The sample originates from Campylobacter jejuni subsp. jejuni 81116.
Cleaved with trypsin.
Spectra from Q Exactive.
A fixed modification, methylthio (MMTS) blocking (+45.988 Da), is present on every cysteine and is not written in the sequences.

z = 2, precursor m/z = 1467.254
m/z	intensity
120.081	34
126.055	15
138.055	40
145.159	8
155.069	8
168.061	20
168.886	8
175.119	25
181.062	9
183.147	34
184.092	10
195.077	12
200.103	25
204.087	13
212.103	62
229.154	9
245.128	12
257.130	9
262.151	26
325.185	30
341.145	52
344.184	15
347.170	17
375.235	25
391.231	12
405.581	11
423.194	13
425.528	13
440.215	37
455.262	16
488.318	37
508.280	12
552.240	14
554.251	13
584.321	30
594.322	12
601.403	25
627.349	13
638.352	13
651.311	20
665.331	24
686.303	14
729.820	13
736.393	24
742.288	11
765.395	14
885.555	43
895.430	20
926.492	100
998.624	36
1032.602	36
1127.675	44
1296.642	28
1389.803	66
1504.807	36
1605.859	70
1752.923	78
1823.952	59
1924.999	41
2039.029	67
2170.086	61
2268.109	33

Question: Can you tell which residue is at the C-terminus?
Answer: The residue is arginine (R).

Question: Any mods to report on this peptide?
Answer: No, none.

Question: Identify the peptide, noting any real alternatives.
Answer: IPNPNEVMNTAFTDYVELGNLILLSR
Reliability: 0.99

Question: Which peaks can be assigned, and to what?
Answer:
mz,ion
120.08,imm(F)
175.12,y(1)+
183.15,a(2)+
212.10,int PN
245.13,y(2)-NH3+
262.15,y(2)+
325.19,b(3)+
341.15,int PNE
375.24,y(3)+
423.19,int PNPN
440.22,int PNEV
488.32,y(4)+
552.24,int PNPNE
601.40,y(5)+
651.31,int PNPNEV
665.33,b(6)+
885.56,y(8)+
895.43,b(8)+
998.62,y(9)+
1127.68,y(10)+
1296.64,y(23)-NH3++
1389.80,y(12)+
1504.81,y(13)+
1605.86,y(14)+
1752.92,y(15)+
2170.09,y(19)+

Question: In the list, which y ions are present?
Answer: y1, y2, y3, y4, y5, y8, y9, y10, y12, y13, y14, y15 and y19.

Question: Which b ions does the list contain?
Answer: b3, b6 and b8.

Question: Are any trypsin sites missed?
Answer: Zero.

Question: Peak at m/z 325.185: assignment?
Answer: Peak at m/z 325.185, assigned b(3)+: the first 3 residues (IPN), charge 1+.